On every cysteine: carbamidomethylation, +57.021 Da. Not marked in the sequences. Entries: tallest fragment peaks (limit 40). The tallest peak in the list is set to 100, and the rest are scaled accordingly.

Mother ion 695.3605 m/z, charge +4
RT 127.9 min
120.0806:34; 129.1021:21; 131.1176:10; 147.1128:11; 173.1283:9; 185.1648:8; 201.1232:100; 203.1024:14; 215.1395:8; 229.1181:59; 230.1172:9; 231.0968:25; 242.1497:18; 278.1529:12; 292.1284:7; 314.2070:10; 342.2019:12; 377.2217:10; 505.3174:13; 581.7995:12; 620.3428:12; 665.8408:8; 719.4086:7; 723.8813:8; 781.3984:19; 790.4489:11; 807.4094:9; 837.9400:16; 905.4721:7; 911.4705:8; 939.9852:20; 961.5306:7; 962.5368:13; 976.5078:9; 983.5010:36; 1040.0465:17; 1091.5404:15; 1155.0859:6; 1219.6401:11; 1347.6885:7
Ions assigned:
| m/z | ion |
|---|---|
| 120.0806 | Imm-F |
| 129.1021 | y1-H2O |
| 147.1128 | y1 |
| 201.1232 | a2 |
| 203.1024 | internal TE-CO |
| 229.1181 | b2 |
| 231.0968 | internal TE |
| 242.1497 | internal LQ |
| 278.1529 | y2 |
| 292.1284 | internal SGF |
| 314.2070 | a3 |
| 342.2019 | b3 |
| 377.2217 | y3 |
| 505.3174 | y4 |
| 620.3428 | y5 |
| 665.8408 | y12-NH3²⁺ |
| 719.4086 | y6 |
| 723.8813 | y13²⁺ |
| 781.3984 | y14²⁺ |
| 790.4489 | y7 |
| 837.9400 | y15²⁺ |
| 905.4721 | y8 |
| 911.4705 | y16²⁺ |
| 939.9852 | y17²⁺ |
| 976.5078 | y9 |
| 983.5010 | y18²⁺ |
| 1040.0465 | y19²⁺ |
| 1091.5404 | y10 |
| 1155.0859 | y21²⁺ |
| 1219.6401 | y11 |
| 1347.6885 | y12 |
Shortlist:
* DLLQTELSGFLDVQKDADAVDKVMK (very high)
PTMs: none | Elemental formula: C121H200N30O42S | Calculated mass: 2777.4157 Da | Mass error: -1.0 ppm | Bond coverage: 22 of 24 | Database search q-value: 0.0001 | Source protein: Protein S100-A1 (S100a1, P56565) | Position in protein: 36-60 | Protein's organism: Mus musculus

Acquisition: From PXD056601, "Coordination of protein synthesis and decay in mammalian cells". In terms of species, the sample is from Mus musculus. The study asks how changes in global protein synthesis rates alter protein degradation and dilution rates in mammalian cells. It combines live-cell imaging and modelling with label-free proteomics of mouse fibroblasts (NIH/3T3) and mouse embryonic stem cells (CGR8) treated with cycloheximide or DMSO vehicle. Protein digestion was performed with trypsin. Acquired on Orbitrap Exploris 480 with HCD.